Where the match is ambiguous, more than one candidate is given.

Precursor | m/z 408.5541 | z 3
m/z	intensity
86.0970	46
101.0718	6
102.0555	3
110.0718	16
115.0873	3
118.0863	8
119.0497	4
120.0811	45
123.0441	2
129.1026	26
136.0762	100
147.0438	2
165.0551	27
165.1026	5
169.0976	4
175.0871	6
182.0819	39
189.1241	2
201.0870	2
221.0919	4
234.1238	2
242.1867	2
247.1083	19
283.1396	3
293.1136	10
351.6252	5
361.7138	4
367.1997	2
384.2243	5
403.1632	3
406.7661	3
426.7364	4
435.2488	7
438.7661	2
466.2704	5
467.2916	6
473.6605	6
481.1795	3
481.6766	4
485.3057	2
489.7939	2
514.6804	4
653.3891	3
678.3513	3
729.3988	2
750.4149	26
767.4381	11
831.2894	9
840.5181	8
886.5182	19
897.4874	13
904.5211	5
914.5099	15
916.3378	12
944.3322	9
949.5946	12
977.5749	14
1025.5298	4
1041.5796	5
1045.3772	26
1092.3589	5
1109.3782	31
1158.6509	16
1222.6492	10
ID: KLKDPANFQY (prob. 0.99)
Chemical formula: C57H86N14O16
Error: +4.8 ppm
Protein: NAD(P)H dehydrogenase [quinone] 1 (NQO1, P15559)
Protein positions: 59-68
Precursor neutral mass: 1222.640 Da
Interpreted peaks:
imm L/I	86.0970
imm Q	101.0718
imm F	120.0811
imm Y	136.0762
int. PA	169.0976
y1	182.0819
b2	242.1867
int. PAN	283.1396
y2-NH3	293.1136
b7^2+	384.2243
b4-H2O	467.2916
b4	485.3057
b6	653.3891
b7-NH3	750.4149
b7	767.4381
a8	886.5182
b8-NH3	897.4874
b8	914.5099
b9-NH3	1025.5298

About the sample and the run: Material from Homo sapiens was analysed. The sample: extract: MHC class I immunoprecipitated peptides. Peptides analyzed as is, no protease digest. The instrument used was orbitrap.